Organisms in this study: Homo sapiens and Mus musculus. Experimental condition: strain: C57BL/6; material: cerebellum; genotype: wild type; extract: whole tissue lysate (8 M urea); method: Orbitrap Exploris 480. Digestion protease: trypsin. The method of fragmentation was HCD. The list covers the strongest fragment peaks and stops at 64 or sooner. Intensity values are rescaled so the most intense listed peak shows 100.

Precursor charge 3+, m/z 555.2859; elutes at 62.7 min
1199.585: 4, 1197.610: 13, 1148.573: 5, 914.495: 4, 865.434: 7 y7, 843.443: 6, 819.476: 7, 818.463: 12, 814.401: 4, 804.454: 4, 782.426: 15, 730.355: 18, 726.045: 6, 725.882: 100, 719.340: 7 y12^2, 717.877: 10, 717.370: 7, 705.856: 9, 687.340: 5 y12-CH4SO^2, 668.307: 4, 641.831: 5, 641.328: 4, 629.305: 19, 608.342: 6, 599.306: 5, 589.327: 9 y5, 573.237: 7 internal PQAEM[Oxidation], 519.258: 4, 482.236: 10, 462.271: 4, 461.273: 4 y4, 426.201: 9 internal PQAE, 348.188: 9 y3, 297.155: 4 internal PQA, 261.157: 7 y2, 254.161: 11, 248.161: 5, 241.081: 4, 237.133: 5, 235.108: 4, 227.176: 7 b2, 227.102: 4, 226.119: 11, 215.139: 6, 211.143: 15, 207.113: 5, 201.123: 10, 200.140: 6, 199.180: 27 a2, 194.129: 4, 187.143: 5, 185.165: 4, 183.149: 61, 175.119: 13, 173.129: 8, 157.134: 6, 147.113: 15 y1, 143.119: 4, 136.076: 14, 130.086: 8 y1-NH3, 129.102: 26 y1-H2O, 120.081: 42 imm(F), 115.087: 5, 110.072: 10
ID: LLPQAEM[Oxidation]FEQLSNK (prob. 90%)
Mods: oxidation on M7
Theoretical neutral mass: 1662.8287 Da
Precursor mass error: +4.3 ppm
Share of listed intensity explained: 28%
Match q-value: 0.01
Protein match: Microtubule-actin cross-linking factor 1, isoforms 1/2/3/4 (Macf1, Q9QXZ0)
Position in protein: 4181-4194
Species: Mus musculus
Precursor neutral mass: 1662.836 Da
Order taken from the database: P3-M7, F8-E9